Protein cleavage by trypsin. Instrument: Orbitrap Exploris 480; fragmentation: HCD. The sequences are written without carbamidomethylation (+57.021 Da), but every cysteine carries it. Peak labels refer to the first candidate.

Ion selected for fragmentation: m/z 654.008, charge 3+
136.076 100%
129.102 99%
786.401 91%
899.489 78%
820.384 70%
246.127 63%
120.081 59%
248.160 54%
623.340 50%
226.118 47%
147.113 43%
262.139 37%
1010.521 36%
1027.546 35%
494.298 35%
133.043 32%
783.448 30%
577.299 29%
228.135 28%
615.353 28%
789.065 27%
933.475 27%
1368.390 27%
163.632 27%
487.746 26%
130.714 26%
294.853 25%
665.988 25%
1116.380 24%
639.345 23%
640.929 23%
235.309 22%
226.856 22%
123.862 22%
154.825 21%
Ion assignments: y1 147.113; y2 248.160; y4 494.298; y5 623.340; y6 786.401; y7 899.489; y8 1027.546; b5 577.299; b7 820.384; b8 933.475; y1-H2O 129.102; y8-NH3 1010.521; b2-H2O 226.118; int(NL) 228.135; Imm-F 120.081; Imm-Y 136.076
ID: DKYGIENLQLYEFVTK (confidence 99%)
Molecular formula: C91H138N20O28; Intensity explained: 62%; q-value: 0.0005; Order not shown by the fragments: D1-I5, E6-N7, F13-V14